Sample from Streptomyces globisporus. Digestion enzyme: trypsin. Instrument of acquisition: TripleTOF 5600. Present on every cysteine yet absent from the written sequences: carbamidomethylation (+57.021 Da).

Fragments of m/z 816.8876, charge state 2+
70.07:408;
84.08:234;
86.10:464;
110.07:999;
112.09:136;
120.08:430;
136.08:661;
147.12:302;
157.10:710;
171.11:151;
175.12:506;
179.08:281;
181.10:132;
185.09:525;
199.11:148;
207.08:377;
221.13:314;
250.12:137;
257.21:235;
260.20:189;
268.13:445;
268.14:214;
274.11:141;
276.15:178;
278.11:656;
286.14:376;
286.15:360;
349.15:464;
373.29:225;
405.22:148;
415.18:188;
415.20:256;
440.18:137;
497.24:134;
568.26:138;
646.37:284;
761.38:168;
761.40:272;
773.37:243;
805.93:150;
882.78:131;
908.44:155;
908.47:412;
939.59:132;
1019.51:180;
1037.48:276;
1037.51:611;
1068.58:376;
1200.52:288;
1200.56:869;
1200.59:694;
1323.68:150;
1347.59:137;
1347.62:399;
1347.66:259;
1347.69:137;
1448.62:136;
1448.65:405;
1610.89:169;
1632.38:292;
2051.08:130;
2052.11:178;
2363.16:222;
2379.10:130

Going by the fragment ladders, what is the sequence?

The precursor ion at m/z 816.8876 carries charge 2+, so its neutral mass is 1631.761 Da.

Start at 19.018 (water plus a proton) and follow the y series from the C-terminus:
y1 147.12: +128.10 = K
y2 260.20: +113.08 = L/I
y3 373.29: +113.09 = L/I
y? 646.37: +273.08 = an unassigned stretch
y? 761.40: +115.03 = D
y? 908.47: +147.07 = F
y? 1037.51: +129.04 = E
y? 1200.59: +163.08 = Y
y? 1347.66: +147.07 = F
Gap between the last y ion and the whole peptide (MH+): 285.11 = an unassigned stretch

b ladder as read from the N-terminus, with a proton (1.007) as the base:
b2 185.09: +184.08 = a gap that fits P + S (order open)
b3 286.14: +101.05 = T

Combined: [184.08 Da]TFYEFD[273.08 Da]LLK. These steps give only the mass of each gap. L is written for L/I.

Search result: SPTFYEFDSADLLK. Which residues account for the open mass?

SP weighs 184.085, for the gap of 184.08.
SAD weighs 273.096, for the gap of 273.08.
Calculated mass 1631.772 Da; observed 1631.761 Da.

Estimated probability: 0.99
Fragment assignments: 70.07 = immonium P, 86.10 = immonium L/I, 120.08 = immonium F, 136.08 = immonium Y, 147.12 = y1, 157.10 = a2, 185.09 = b2, 260.20 = y2, 268.13 = b3-H2O, 274.11 = internal DSA, 286.14 = b3, 373.29 = y3, 415.20 = b4-H2O, 440.18 = internal FYE, 646.37 = y6, 761.40 = y7, 773.37 = y13++, 908.47 = y8, 1019.51 = y9-H2O, 1037.51 = y9, 1200.59 = y10, 1347.66 = y11